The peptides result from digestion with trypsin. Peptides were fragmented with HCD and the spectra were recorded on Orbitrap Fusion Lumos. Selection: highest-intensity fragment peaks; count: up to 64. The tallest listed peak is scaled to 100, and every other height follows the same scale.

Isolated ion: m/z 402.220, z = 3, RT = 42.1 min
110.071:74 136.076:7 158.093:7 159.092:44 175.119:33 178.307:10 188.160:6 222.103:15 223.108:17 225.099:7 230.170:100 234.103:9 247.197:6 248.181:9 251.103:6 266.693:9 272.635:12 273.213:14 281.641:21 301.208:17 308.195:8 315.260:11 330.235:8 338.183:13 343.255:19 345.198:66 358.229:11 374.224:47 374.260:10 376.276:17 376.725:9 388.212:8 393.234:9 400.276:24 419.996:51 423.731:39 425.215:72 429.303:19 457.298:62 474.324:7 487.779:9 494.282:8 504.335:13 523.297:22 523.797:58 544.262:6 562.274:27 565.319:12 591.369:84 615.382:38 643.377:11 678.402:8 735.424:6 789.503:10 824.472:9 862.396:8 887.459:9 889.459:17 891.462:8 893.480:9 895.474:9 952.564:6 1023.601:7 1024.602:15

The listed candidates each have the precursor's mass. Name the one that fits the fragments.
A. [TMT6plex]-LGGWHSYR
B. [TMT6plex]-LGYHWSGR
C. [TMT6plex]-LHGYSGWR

Answer A: [TMT6plex]-LGGWHSYR. Tally of matched b and y ions: 10 for A, 4 for B and 3 for C.

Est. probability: 99%
Fragment ions: 110.071 imm. H | 136.076 imm. Y | 158.093 y1-NH3+ | 159.092 imm. W | 175.119 y1+ | 230.170 intact tag | 272.635 y4-H2O++ | 281.641 y4++ | 315.260 a1+ | 338.183 y2+ | 343.255 b1+ | 400.276 b2+ | 425.215 y3+ | 429.303 a3+ | 457.298 b3+ | 544.262 y4-H2O+ | 562.274 y4+ | 615.382 a4+ | 643.377 b4+ | 862.396 y7+